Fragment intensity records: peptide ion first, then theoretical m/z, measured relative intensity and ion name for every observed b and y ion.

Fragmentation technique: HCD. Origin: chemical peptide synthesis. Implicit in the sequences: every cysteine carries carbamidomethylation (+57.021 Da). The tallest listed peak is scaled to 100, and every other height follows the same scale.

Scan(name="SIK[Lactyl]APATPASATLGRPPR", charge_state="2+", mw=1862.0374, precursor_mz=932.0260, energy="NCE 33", peaks=[(175.12, 29, "y1"), (201.12, 10, "b2"), (369.22, 66, "y3"), (401.24, 99, "b3"), (472.28, 29, "b4"), (561.82, 24, "y11++"), (569.33, 4, "b5"), (582.35, 5, "y5"), (612.35, 7, "y12++"), (696.39, 100, "y14++"), (731.91, 40, "y15++"), (741.41, 5, "b7"), (796.48, 5, "y7"), (831.97, 30, "y16++"), (888.51, 69, "y17++"), (1122.64, 45, "y11"), (1223.69, 9, "y12"), (1294.72, 5, "y13"), (1391.78, 65, "y14"), (1462.81, 18, "y15"), (1494.83, 25, "b15")])

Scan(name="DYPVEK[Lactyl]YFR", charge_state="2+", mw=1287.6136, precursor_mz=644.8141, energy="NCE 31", peaks=[(175.12, 67, "y1"), (279.10, 18, "b2"), (322.19, 10, "y2"), (376.15, 7, "b3"), (407.71, 4, "y5++"), (475.22, 4, "b4"), (484.22, 2, "b7++"), (485.25, 22, "y3"), (505.77, 100, "y7++"), (685.37, 24, "y4"), (814.41, 83, "y5"), (913.48, 45, "y6"), (1010.53, 64, "y7")])

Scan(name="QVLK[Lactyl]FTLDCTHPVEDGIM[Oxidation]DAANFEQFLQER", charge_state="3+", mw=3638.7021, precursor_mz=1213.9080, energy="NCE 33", peaks=[(175.12, 96, "y1"), (228.13, 100, "b2"), (304.16, 21, "y2"), (341.22, 71, "b3"), (432.22, 29, "y3"), (545.30, 29, "y4"), (692.37, 32, "y5"), (820.43, 56, "y6"), (949.47, 53, "y7"), (1096.54, 44, "y8"), (1210.59, 76, "y9"), (1281.62, 43, "y10"), (1352.66, 65, "y11"), (1467.69, 26, "y12")])

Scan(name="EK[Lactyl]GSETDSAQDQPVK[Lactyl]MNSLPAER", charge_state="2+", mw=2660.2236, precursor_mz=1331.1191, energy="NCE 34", peaks=[(175.12, 26, "y1"), (472.25, 100, "y4"), (585.34, 11, "y5"), (672.37, 11, "y6"), (786.41, 34, "y7"), (917.45, 31, "y8"), (1117.57, 35, "y9"), (1313.69, 79, "y11"), (1556.77, 32, "y13"), (1842.90, 11, "y16")])

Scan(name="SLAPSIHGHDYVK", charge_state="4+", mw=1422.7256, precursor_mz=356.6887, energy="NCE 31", peaks=[(147.11, 26, "y1"), (201.12, 21, "b2"), (221.11, 1, "y5+++"), (246.18, 5, "y2"), (272.16, 2, "b3"), (285.81, 1, "y7+++"), (331.17, 4, "y5++"), (352.51, 1, "y9+++"), (359.68, 7, "y6++"), (384.86, 100, "y10+++"), (408.54, 10, "y11+++"), (409.24, 7, "y3"), (428.21, 27, "y7++"), (450.74, 1, "b9++"), (484.75, 9, "y8++"), (524.27, 6, "y4"), (528.27, 40, "y9++"), (576.79, 37, "y10++"), (589.78, 1, "b11++"), (612.31, 2, "y11++"), (661.33, 3, "y5"), (718.35, 15, "y6"), (855.41, 7, "y7"), (968.49, 1, "y8"), (1055.53, 1, "y9")])

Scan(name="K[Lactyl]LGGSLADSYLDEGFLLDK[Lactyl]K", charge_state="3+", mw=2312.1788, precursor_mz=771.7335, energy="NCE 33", peaks=[(147.11, 35, "y1"), (258.14, 6, "b5++"), (314.21, 13, "b2"), (347.23, 100, "y2"), (350.21, 6, "b7++"), (428.25, 11, "b4"), (451.23, 9, "b9++"), (462.26, 67, "y3"), (515.28, 14, "b5"), (575.34, 61, "y4"), (628.37, 23, "b6"), (688.42, 54, "y5"), (699.40, 15, "b7"), (814.43, 25, "b8"), (835.49, 23, "y6"), (892.51, 71, "y7"), (901.46, 30, "b9"), (1021.56, 28, "y8"), (1064.53, 34, "b10"), (1136.58, 78, "y9"), (1249.67, 31, "y10"), (1292.64, 6, "b12"), (1478.70, 6, "b14")])